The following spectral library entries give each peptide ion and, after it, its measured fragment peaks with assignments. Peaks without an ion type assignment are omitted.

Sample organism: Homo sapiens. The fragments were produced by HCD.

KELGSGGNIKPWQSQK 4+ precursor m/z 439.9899
129.103=999 [y1-H2O]
130.087=171 [y1-NH3]
147.113=237 [y1]
240.135=209 [b2-H2O]
258.145=124 [b2]
315.167=84 [b7²⁺]
353.221=75 [b3-H2O]
362.205=251 [y3]
371.229=101 [b3]
387.202=141 [y6²⁺]
428.252=202 [b4]
451.251=238 [y7²⁺]
473.236=134 [y4-NH3]
490.264=114 [y4]
497.274=148 [b5-H2O]
507.794=83 [y8²⁺]
515.284=95 [b5]
564.813=166 [y9²⁺]
572.313=142 [b6]
593.331=127 [y10²⁺]
613.324=88 [y11-NH3²⁺]
621.835=190 [y11²⁺]
676.347=75 [y5]
743.376=77 [b8]
755.386=76 [y6-H2O]
756.374=102 [y6-NH3]
773.396=739 [y6]
901.498=95 [y7]
Estimated probability: 99%

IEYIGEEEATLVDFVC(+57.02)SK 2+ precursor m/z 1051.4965
187.107=82 [internal VD-CO]
215.104=87 [internal VD]
215.139=171 [a2]
234.145=93 [y2]
243.133=860 [b2]
394.175=471 [y3]
406.199=999 [b3]
493.241=144 [y4]
640.309=544 [y5]
755.341=582 [y6]
854.409=586 [y7]
921.425=120 [y16-H2O²⁺]
967.500=188 [y8]
1068.542=602 [y9]
1139.573=176 [y10]
1268.611=141 [y11]
1397.647=430 [y12]
1583.713=945 [y14]
Estimated probability: 90%

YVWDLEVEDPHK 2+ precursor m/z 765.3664
110.071=86 [immonium H]
129.102=397 [y1-H2O]
136.076=870 [immonium Y]
147.112=75 [y1]
159.091=721 [immonium W]
235.143=909 [a2]
263.139=187 [b2]
381.223=999 [y3]
634.296=119 [y10²⁺]
724.354=122 [y6]
853.401=418 [y7]
966.486=471 [y8]
1081.511=330 [y9]
1267.592=599 [y10]
Estimated probability: 99%